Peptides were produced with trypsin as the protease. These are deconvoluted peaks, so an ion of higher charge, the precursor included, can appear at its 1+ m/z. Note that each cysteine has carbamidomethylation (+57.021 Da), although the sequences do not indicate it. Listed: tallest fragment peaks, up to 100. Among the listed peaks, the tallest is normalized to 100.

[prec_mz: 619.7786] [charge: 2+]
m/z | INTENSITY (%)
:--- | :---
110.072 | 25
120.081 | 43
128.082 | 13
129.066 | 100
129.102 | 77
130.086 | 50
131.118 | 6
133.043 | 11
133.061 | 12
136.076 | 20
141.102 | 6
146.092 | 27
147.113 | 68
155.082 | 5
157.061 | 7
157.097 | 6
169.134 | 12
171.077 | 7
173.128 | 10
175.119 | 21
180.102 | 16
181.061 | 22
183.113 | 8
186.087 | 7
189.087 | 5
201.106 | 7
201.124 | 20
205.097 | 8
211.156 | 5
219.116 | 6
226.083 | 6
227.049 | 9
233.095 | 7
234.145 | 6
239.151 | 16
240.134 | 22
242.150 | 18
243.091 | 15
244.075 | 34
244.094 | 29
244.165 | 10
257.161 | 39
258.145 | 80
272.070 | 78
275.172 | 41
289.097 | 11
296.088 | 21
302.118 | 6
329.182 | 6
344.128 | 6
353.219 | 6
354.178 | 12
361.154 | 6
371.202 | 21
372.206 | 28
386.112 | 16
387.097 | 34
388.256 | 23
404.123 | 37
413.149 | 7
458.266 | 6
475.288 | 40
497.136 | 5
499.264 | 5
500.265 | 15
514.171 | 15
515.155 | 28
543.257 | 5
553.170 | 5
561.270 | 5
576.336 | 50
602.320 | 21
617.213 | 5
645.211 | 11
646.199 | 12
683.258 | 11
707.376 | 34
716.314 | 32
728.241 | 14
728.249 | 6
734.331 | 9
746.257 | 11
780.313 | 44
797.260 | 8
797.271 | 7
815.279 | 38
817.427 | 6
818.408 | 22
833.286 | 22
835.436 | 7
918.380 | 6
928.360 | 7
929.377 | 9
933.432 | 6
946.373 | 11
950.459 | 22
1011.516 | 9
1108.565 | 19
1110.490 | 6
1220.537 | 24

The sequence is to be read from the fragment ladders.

Precursor m/z 619.7786, charge 2+, neutral mass 1237.543 Da.

Reading the y ions from the C-terminus, with water plus a proton (19.018) as the start:
y1 147.113: +128.095 = K
y2 275.172: +128.059 = Q
y3 388.256: +113.084 = L/I
y4 475.288: +87.032 = S
y5 576.336: +101.048 = T
y6 707.376: +131.040 = M
y7 835.436: +128.060 = Q
y8 950.459: +115.023 = D
y9 1110.490: +160.031 = C(+57.02)
The whole peptide (MH+) lies 128.06 above the last y ion, matching Q

b series, N-terminal end first, starting from the mass of a proton (1.007):
b2 289.097: +288.090 = a gap that could be C(+57.02) + Q
b3 404.123: +115.026 = D

The peptide in the match is QCDQMTSLQK, at 1237.543 Da by calculation. The mass differences alone cannot distinguish L from I.

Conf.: near certain, 99%
Ion assignments: 129.102 (y1-H2O), 130.086 (y1-NH3), 133.043 (immonium C(cam)), 147.113 (y1), 257.161 (y2-H2O), 258.145 (y2-NH3), 272.070 (b2-NH3), 275.172 (y2), 289.097 (b2), 329.182 (SLQ internal), 361.154 (QMT internal), 386.112 (b3-H2O), 387.097 (b3-NH3), 388.256 (y3), 404.123 (b3), 458.266 (y4-NH3), 475.288 (y4), 514.171 (b4-H2O), 515.155 (b4-NH3), 576.336 (y5), 645.211 (b5-H2O), 646.199 (b5-NH3), 707.376 (y6), 746.257 (b6-H2O), 817.427 (y7-H2O), 818.408 (y7-NH3), 833.286 (b7-H2O), 835.436 (y7), 933.432 (y8-NH3), 946.373 (b8-H2O), 950.459 (y8), 1110.490 (y9)